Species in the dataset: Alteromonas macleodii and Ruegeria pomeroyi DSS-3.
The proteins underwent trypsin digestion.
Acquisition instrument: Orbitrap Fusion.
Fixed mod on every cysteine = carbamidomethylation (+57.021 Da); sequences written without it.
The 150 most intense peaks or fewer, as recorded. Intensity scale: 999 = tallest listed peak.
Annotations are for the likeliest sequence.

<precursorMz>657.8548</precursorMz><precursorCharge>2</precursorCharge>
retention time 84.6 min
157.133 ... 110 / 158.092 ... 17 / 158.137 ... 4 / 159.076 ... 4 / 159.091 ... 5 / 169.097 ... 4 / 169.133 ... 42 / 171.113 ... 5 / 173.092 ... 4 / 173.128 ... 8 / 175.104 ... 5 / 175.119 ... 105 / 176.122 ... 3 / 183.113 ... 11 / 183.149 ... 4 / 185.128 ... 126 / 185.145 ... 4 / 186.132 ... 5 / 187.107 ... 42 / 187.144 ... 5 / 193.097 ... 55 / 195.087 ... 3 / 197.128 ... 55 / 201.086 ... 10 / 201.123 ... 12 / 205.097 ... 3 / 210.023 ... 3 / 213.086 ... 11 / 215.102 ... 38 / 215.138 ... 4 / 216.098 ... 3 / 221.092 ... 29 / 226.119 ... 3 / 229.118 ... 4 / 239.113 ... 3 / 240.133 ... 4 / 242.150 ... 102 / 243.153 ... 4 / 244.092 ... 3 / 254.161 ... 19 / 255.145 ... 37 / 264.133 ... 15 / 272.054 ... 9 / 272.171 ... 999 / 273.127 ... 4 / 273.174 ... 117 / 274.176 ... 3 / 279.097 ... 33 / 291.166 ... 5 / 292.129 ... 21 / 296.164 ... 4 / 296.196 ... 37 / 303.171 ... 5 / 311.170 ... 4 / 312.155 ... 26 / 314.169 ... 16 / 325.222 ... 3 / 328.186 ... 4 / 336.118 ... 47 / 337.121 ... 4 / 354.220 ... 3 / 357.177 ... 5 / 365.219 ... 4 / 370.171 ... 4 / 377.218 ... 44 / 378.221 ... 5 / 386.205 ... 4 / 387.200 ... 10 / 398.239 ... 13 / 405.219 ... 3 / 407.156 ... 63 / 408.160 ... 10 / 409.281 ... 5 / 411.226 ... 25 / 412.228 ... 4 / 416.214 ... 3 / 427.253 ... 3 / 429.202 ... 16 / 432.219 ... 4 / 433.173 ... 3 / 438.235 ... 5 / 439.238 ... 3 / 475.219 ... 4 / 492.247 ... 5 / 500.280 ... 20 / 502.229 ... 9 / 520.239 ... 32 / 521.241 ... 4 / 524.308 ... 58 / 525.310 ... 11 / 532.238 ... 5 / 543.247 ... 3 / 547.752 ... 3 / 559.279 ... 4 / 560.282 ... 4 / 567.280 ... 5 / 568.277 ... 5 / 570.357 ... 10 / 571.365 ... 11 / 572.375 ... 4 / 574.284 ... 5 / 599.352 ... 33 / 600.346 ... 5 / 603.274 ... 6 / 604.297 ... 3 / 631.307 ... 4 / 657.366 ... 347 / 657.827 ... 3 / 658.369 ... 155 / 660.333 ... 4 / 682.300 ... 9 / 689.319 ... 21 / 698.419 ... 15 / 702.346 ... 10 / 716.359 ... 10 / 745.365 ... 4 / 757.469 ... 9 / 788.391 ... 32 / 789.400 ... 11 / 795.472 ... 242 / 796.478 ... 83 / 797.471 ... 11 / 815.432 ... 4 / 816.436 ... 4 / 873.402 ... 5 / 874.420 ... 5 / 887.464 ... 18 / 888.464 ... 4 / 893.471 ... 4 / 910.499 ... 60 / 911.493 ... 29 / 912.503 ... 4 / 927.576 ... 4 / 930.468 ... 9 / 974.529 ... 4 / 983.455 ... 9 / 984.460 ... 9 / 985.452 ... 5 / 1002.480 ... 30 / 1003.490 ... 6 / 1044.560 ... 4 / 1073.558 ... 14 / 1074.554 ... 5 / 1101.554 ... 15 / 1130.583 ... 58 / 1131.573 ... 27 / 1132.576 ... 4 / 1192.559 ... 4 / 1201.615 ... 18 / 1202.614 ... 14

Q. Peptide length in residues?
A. Residues: 12.

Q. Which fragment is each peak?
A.
mz,ion
175.119,y1 +R
272.171,y2 +P
387.200,y3 +D
500.280,y4 +I
599.352,y5 +V
698.419,y6 +V
795.472,y7 +P
398.239,y7(2+)
910.499,y8 +D
1073.558,y9 +Y
1130.583,y10 +G
1201.615,y11 +A
185.128,b2 +IA
242.150,b3 +G
520.239,b5 +YD
716.359,b7 +PV
815.432,b8 +V
158.092,y1-NH3
254.161,y2-H2O
255.145,y2-NH3
370.171,y3-NH3
893.471,y8-NH3
502.229,b5-H2O
157.133,a2
492.247,a5
169.133,internal PV-CO
193.097,internal GY-CO
197.128,internal PV
213.086,internal DP
221.092,internal GY
229.118,internal ID
279.097,internal YD
292.129,internal AGY
296.196,internal PVV
312.155,internal DPV
328.186,internal VID
336.118,internal GYD
407.156,internal AGYD
409.281,internal PVVI
411.226,internal DPVV
427.253,internal VVID
433.173,internal GYDP
475.219,internal YDPV
524.308,internal PVVID
158.137,a2 M+1
176.122,y1 M+1
186.132,b2 M+1
243.153,b3 M+1
273.174,y2 M+1
274.176,y2 M+2
337.121,internal GYD M+1
408.160,internal AGYD M+1
412.228,internal DPVV M+1
521.241,b5 M+1
525.310,internal PVVID M+1
796.478,y7 M+1
816.436,b8 M+1
1074.554,y9 M+1
1202.614,y11 M+1

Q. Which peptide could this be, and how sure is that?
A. IAGYDPVVIDPR
How sure: 0.99
Further peaks fit a co-eluting peptide: ISQGMLDEFGSK, charge 2, m/z 656.31; its peaks: b2 201.123, y3 291.166, b4 386.205, y4 438.235, y5 567.280, y6 682.300, y9 983.455